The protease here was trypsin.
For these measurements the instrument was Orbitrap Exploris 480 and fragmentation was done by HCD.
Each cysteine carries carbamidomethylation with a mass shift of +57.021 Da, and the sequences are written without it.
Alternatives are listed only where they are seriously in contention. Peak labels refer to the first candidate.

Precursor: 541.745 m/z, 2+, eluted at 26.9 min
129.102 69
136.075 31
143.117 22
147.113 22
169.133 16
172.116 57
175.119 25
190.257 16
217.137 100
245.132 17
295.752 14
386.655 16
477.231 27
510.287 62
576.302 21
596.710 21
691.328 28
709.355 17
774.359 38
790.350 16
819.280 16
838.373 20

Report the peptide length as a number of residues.
Residue count: 9.

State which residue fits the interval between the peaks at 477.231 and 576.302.
The gap amounts to 99.071; the matching residue is valine (V) at residue mass 99.068.

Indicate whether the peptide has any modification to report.
Yes; oxidation on M3.

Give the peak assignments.
147.113 (y1 +K) | 477.231 (y4 +SQD) | 576.302 (y5 +V) | 691.328 (y6 +D) | 838.373 (y7 +M(ox)) | 245.132 (b2 +MI) | 129.102 (y1-H2O) | 774.359 (y7-CH4SO) | 217.137 (a2)

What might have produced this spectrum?
MIM(ox)DVSQDK, 0.99

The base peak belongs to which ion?
m/z 217.137 = a2; the first 2 residues (MI), charge 1+, minus CO.

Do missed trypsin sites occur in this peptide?
No missed cleavages.

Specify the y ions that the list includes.
y1, y4, y5, y6 and y7.

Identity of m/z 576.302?
For m/z 576.302, the assignment is y5: the last 5 residues (VSQDK), charge 1+.